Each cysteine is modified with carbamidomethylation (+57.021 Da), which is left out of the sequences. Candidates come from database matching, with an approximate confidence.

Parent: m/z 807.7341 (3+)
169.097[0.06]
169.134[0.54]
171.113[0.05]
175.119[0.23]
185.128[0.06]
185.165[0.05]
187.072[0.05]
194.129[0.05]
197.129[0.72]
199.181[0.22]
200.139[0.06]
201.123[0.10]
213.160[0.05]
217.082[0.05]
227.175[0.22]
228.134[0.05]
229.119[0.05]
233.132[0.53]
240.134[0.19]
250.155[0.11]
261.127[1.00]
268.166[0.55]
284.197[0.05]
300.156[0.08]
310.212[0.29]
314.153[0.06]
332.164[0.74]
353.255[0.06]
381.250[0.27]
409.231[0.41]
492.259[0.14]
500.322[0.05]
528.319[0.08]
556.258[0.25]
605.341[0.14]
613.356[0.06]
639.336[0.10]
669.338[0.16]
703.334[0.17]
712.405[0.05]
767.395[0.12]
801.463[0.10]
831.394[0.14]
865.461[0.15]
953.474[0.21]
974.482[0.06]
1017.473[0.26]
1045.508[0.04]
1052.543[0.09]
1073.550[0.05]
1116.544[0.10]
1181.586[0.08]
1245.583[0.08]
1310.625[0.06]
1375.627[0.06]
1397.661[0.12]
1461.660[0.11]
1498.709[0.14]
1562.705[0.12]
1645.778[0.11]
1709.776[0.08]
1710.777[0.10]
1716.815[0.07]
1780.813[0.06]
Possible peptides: {"M[+15.9949]LAPVLAFTSEEVWQFM[+15.9949]PHR": "99%"}
Modified residues: oxidation on M1 and oxidation on M17; Molecular formula: C111H165N27O30S2; Monoisotopic mass: 2420.1657 Da; Share of listed intensity explained: 73%; Protein: Isoleucine--tRNA ligase (ileS, A3DDJ3); Organism: Acetivibrio thermocellus; Measured neutral mass: 2420.180 Da; Order not shown by the fragments: M1-L2, P4-L6, S10-E11, F16-M17, P18-H19
Annotated peaks:
  169.097 int AP
  175.119 y1
  185.128 int LA
  185.165 int VL-CO
  197.129 b2-CH4SO
  201.123 int EV-CO
  213.160 int VL
  217.082 int SE
  229.119 int EV
  233.132 a2
  261.127 b2
  268.166 b3-CH4SO
  284.197 int VLA
  310.212 int PVL
  314.153 b3-H2O
  332.164 b3
  381.250 int LAPV
  409.231 y3
  528.319 int PVLAF
  639.336 y5-CH4SO
  703.334 y5
  712.405 b7
  767.395 y6-CH4SO
  831.394 y6
  953.474 y7-CH4SO
  1017.473 y7
  1045.508 y17(2+)
  1052.543 y8-CH4SO
  1116.544 y8
  1181.586 y9-CH4SO
  1245.583 y9
  1310.625 y10-CH4SO
  1397.661 y11-CH4SO
  1461.660 y11
  1498.709 y12-CH4SO
  1562.705 y12
  1645.778 y13-CH4SO
  1709.776 y13
  1710.777 y13 13C
  1716.815 y14-CH4SO
  1780.813 y14

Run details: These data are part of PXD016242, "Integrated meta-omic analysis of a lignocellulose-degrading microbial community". Conditions of this sample: organism: SEM1b microbial consortium (Ruminiclostridium thermocellum, Coprothermobacter proteolyticus, Methanothermobacter thermautotrophicus and others); material: cells from culture; medium: spruce cellulose medium; time: 23 h. For digestion, trypsin was used. Measured on Q Exactive (HCD).